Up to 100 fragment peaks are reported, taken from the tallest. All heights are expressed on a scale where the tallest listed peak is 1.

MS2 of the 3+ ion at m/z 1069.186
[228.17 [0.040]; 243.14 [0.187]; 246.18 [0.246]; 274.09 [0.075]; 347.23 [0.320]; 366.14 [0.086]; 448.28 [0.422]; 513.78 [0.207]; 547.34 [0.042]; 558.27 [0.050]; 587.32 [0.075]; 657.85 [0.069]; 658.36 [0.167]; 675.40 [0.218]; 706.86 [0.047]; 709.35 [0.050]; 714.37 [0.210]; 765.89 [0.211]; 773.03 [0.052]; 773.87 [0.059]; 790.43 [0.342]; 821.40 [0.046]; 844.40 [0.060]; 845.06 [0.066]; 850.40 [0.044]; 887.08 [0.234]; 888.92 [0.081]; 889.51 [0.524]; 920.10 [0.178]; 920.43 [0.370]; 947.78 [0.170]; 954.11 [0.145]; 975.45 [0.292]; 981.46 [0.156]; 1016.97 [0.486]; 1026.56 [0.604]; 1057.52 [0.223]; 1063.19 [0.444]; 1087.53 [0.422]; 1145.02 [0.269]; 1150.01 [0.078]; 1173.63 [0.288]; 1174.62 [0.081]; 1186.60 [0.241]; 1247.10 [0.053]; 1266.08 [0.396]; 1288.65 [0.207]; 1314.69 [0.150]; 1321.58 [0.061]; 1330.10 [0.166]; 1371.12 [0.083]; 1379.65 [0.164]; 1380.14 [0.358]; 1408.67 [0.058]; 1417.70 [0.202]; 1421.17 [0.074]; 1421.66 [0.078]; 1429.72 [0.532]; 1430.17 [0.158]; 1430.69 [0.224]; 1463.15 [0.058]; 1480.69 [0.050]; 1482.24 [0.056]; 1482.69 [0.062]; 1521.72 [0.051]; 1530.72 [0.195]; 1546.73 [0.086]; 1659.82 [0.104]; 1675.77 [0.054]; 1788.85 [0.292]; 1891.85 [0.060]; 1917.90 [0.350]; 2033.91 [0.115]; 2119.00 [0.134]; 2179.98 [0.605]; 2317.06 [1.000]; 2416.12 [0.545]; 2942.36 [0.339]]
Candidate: (+57.02)-GKWERPFEVKDTEEEDFHVDQVTTVK (prob. 0.55) or GK(+57.02)WERPFEVKDTEEEDFHVDQVTTVK (prob. 0.15) or anything else (prob. 0.30)
Precursor neutral mass: 3204.536 Da
Marked peaks, assuming the first:
* 228.17 = y2-H2O
* 243.14 = b2
* 246.18 = y2
* 347.23 = y3
* 448.28 = y4
* 513.78 = y9^2+
* 547.34 = y5
* 558.27 = b4
* 587.32 = y10^2+
* 657.85 = b10^2+
* 675.40 = y6
* 706.86 = b11-NH3^2+
* 709.35 = y12^2+
* 714.37 = b5
* 765.89 = b12^2+
* 773.87 = y13^2+
* 790.43 = y7
* 821.40 = b13-H2O^2+
* 888.92 = y15^2+
* 889.51 = y8
* 1016.97 = b16^2+
* 1026.56 = y9
* 1063.19 = precursor-H2O^3+
* 1087.53 = b8
* 1150.01 = b18-H2O^2+
* 1173.63 = y10
* 1186.60 = b9
* 1266.08 = b20^2+
* 1288.65 = y11
* 1314.69 = b10
* 1321.58 = b21-NH3^2+
* 1330.10 = b21^2+
* 1371.12 = b22-NH3^2+
* 1379.65 = b22^2+
* 1417.70 = y12
* 1421.17 = b23-H2O^2+
* 1421.66 = b23-NH3^2+
* 1429.72 = b11
* 1430.17 = b23^2+
* 1480.69 = b24^2+
* 1521.72 = b25-NH3^2+
* 1546.73 = y13
* 1659.82 = b13
* 1675.77 = y14
* 1788.85 = b14
* 1891.85 = y16
* 1917.90 = b15
* 2119.00 = y18
* 2179.98 = b17
* 2317.06 = b18
* 2416.12 = b19
* 2942.36 = b24-H2O

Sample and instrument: Taxon: Homo sapiens. Protease: trypsin. Data were collected on Q Exactive. Where isotope peaks gave a fragment's charge, it was converted to its singly charged m/z.